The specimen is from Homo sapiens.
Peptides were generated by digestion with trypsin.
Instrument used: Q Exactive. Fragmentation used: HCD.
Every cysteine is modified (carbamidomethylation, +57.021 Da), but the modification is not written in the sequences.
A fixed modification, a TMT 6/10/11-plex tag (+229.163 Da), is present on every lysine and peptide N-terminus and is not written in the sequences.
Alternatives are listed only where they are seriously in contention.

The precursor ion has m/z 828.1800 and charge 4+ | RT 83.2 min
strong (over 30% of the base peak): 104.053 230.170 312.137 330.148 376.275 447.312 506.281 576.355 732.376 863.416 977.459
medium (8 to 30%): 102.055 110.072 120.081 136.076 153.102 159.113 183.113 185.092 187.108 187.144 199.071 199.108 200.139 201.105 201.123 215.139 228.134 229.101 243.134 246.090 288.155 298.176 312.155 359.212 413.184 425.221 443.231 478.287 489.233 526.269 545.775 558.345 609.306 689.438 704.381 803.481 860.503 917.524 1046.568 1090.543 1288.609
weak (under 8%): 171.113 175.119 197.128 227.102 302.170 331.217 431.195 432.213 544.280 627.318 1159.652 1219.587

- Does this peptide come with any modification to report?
  No, none to report.

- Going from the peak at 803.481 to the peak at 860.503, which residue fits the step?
  The peaks are 57.022 apart, matching glycine (G) with residue mass 57.021.

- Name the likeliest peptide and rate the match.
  {"EFPEMNLESVTPMTLTTLEGGNLEAK": "near certain"}

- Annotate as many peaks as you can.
  376.275 [y1], 447.312 [y2], 576.355 [y3], 689.438 [y4], 803.481 [y5], 860.503 [y6], 917.524 [y7], 1046.568 [y8], 1159.652 [y9], 359.212 [b1], 506.281 [b2], 732.376 [b4], 863.416 [b5], 977.459 [b6], 1090.543 [b7], 1219.587 [b8], 558.345 [y3-H2O], 1288.609 [b9-H2O], 331.217 [a1], 478.287 [a2], 704.381 [a4], 159.113 [int(SV-CO)], 171.113 [int(TP-CO)], 183.113 [int(VT-H2O)], 187.108 [int(SV)], 187.144 [int(TL-CO)], 197.128 [int(TL-H2O)], 199.108 [int(TP)], 200.139 [int(NL-CO)], 201.105 [int(PM-CO)], 201.123 [int(VT)], 215.139 [int(TL)], 227.102 [int(PE)], 228.134 [int(NL)], 229.101 [int(PM)], 243.134 [int(LE)], 246.090 [int(MN)], 288.155 [int(SVT)], 298.176 [int(VTP)], 312.137 [int(TPM-H2O)], 330.148 [int(TPM)], 431.195 [int(TPMT)], 443.231 [int(PMTL)], 544.280 [int(PMTLT)], 102.055 [imm. E], 104.053 [imm. M], 120.081 [imm. F], 230.170 [intact tag]

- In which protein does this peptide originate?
  Lipocalin-1 (LCN1, P31025), residues 45 to 70.

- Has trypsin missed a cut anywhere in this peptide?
  Count: 0.

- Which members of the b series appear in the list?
  b1, b2, b4, b5, b6, b7 and b8.

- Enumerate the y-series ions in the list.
  y1, y2, y3, y4, y5, y6, y7, y8 and y9.